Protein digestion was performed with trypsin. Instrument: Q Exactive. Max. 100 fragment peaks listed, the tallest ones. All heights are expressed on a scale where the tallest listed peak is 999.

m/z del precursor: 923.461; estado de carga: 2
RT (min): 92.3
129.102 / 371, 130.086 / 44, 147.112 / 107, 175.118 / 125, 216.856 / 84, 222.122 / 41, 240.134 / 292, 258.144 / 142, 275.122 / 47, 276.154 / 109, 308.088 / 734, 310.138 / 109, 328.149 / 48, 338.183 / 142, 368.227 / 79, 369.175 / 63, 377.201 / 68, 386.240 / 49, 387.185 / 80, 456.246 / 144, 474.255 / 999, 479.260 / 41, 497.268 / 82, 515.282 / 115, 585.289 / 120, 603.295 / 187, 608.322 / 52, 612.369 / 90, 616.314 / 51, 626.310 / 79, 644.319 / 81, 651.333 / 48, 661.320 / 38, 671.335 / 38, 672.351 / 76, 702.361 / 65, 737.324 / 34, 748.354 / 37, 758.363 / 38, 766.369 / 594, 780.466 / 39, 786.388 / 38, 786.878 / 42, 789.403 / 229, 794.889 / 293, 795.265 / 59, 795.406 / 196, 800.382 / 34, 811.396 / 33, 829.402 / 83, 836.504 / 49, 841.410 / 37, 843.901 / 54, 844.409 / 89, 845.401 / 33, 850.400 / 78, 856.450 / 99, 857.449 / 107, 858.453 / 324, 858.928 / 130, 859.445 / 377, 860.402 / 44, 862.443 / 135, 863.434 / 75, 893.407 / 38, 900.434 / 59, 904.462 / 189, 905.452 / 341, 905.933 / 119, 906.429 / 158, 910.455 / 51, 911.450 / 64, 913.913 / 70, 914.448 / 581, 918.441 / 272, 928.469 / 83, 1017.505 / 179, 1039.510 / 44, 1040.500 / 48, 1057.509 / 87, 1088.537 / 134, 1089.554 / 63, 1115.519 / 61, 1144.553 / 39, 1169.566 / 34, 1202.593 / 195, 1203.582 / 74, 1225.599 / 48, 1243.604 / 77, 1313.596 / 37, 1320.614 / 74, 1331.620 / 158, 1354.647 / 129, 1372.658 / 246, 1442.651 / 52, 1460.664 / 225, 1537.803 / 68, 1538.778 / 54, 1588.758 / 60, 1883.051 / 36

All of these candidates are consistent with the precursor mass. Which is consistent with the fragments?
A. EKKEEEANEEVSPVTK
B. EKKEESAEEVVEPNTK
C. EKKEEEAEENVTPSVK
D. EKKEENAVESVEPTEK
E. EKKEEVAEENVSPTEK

Choice D, EKKEENAVESVEPTEK.

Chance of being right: 99%
Fragment assignments: 129.102 y1-H2O, 130.086 y1-NH3, 147.112 y1, 240.134 b2-H2O, 258.144 b2, 276.154 y2, 310.138 int. EPT-H2O, 328.149 int. EPT, 368.227 b3-H2O, 369.175 int. KEE-H2O, 377.201 y3, 386.240 b3, 387.185 int. KEE, 456.246 y4-H2O, 474.255 y4, 497.268 b4-H2O, 515.282 b4, 585.289 y5-H2O, 603.295 y5, 626.310 b5-H2O, 644.319 b5, 702.361 y6, 758.363 b6, 789.403 y7, 794.889 y14++, 811.396 b7-H2O, 829.402 b7, 841.410 b15-H2O++, 850.400 b15++, 858.928 y15++, 900.434 y8-H2O, 910.455 b8-H2O, 911.450 b8-NH3, 914.448 p-H2O++, 918.441 y8, 928.469 b8, 1017.505 y9, 1039.510 b9-H2O, 1040.500 b9-NH3, 1057.509 b9, 1088.537 y10, 1144.553 b10, 1202.593 y11, 1225.599 b11-H2O, 1243.604 b11, 1313.596 y12-H2O, 1331.620 y12, 1354.647 b12-H2O, 1372.658 b12, 1442.651 y13-H2O, 1460.664 y13, 1588.758 y14